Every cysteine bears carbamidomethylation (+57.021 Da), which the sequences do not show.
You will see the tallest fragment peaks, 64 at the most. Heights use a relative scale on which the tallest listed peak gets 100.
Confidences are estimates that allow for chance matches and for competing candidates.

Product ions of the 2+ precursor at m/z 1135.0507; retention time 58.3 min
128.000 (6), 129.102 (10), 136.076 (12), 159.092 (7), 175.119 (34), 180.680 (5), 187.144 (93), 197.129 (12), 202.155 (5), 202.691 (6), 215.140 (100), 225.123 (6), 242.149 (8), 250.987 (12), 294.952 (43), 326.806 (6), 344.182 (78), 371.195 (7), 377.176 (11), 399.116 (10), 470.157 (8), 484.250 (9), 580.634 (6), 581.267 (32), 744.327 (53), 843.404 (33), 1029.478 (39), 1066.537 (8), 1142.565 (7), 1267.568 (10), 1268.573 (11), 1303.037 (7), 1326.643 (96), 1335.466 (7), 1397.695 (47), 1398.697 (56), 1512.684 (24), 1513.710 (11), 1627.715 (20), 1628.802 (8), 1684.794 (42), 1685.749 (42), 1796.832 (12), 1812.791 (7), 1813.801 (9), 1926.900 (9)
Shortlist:
#1 TIEIQGDDAPSLWVYGFSDR - high
PTMs: none
Formula: C102H149N25O34
Theoretical neutral mass: 2268.0699 Da
Error: +7.5 ppm
Share of listed intensity explained: 72%
Bonds covered: 14 of 19
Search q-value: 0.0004
Protein: Beta-crystallin B1 (CRYBB1, P53674)
Measured neutral mass: 2268.087 Da
Residues the ladder does not order: T1-I2, Q5-G6, P10-S11, G16-F17, S18-D19
Peak identities:
128.000 6 ?
129.102 10 ?
136.076 12 imm(Y)
159.092 7 imm(W)
175.119 34 y1
180.680 5 ?
187.144 93 a2
197.129 12 b2-18
202.155 5 ?
202.691 6 ?
215.140 100 b2
225.123 6 ?
242.149 8 internal IQ
250.987 12 ?
294.952 43 ?
326.806 6 ?
344.182 78 b3
371.195 7 internal EIQ
377.176 11 y3
399.116 10 ?
470.157 8 ?
484.250 9 ?
580.634 6 ?
581.267 32 y5
744.327 53 y6
843.404 33 y7
1029.478 39 y8
1066.537 8 ?
1142.565 7 y9
1267.568 10 ?
1268.573 11 ?
1303.037 7 ?
1326.643 96 y11
1335.466 7 ?
1397.695 47 y12
1398.697 56 y12 isotope
1512.684 24 y13
1513.710 11 ?
1627.715 20 y14
1628.802 8 ?
1684.794 42 ?
1685.749 42 ?
1796.832 12 ?
1812.791 7 y16
1813.801 9 y16 isotope
1926.900 9 ?

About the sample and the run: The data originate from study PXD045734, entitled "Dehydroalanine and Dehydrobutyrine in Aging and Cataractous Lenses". The sample derives from Homo sapiens. Sample conditions: material: lens fiber cells; extract: urea-insoluble fraction; lens region: inner nucleus. Digestion protease: trypsin. Tandem mass spectra were obtained on Q Exactive by means of HCD fragmentation.